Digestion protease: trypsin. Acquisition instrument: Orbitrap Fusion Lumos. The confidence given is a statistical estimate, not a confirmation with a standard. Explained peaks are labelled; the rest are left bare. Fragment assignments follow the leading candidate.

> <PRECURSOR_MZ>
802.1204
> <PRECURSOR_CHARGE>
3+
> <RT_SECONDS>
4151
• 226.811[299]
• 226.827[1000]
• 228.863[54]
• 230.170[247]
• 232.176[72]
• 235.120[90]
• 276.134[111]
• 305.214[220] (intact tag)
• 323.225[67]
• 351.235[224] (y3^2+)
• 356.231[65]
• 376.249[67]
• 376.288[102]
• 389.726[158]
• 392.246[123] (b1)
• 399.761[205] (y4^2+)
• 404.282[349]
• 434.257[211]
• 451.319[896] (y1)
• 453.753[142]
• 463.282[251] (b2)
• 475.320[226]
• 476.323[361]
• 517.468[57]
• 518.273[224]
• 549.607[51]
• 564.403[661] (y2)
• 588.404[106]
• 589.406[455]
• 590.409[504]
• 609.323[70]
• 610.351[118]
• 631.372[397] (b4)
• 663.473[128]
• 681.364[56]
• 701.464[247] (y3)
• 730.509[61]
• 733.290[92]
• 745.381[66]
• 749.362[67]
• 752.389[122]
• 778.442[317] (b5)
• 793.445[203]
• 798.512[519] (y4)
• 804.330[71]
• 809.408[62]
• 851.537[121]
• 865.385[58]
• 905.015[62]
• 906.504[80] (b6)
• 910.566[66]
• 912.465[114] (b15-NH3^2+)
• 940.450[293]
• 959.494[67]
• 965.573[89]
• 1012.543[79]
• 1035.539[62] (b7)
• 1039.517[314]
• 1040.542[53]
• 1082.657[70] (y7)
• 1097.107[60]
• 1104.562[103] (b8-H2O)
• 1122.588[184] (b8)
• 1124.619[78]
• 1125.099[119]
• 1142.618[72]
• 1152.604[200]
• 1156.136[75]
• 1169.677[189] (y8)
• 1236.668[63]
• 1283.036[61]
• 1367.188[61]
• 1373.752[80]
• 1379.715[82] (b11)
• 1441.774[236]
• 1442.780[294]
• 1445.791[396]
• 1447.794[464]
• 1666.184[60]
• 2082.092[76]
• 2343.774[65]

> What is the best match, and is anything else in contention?
(tmtpro)-SAPAFQESISGINPHLK(tmtpro)
Estimated confidence: almost certain, 99%